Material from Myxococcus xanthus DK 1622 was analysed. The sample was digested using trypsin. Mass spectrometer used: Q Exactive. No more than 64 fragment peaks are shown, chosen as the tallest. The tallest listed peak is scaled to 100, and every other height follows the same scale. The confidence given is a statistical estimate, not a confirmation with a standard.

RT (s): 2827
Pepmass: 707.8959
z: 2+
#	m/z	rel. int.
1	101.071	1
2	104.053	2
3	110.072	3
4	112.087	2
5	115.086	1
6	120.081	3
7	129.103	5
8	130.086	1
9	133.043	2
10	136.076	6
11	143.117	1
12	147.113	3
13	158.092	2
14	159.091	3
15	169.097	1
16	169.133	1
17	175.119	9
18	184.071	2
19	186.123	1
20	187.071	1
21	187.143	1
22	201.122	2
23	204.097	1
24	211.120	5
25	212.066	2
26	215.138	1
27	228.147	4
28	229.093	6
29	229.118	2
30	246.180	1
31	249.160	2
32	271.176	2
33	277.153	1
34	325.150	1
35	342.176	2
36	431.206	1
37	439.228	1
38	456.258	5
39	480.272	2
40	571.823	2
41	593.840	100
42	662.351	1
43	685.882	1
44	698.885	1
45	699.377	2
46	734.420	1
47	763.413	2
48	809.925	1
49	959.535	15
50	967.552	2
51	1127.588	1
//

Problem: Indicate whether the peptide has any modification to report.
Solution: Yes, carbamidomethylation on C10.

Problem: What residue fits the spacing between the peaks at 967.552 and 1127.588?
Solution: The distance between the peaks is 160.036, which fits the residue mass of cysteine (C) with carbamidomethylation, 160.031.

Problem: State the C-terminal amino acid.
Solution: Arginine (R).

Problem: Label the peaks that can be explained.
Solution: y(10)++ = 593.84; y(8) = 959.54; y(1) = 175.12; b(4) = 456.26; int AR = 228.15; b(2) = 229.12; a(2) = 201.12; y(6) = 763.41; immonium R-NH3 = 112.09; prec-NH3++ = 699.38; b(9) = 967.55; y(8)++ = 480.27; y(1)-NH3 = 158.09; y(2)-NH3 = 271.18; immonium C(cam) = 133.04; int DA = 187.07; b(10) = 1127.59; prec-H2O++ = 698.89; y(3)-NH3 = 431.21; b(4)-NH3 = 439.23; int TL-CO = 187.14; int TL = 215.14

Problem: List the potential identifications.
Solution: LDARPVTTLC(+57.02)IR
Probability correct: 99%
Other contenders: none

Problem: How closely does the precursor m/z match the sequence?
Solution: A theoretical m/z of 707.8954 puts the error at +0.7 ppm.

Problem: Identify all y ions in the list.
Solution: y1, y6, y8 and y10.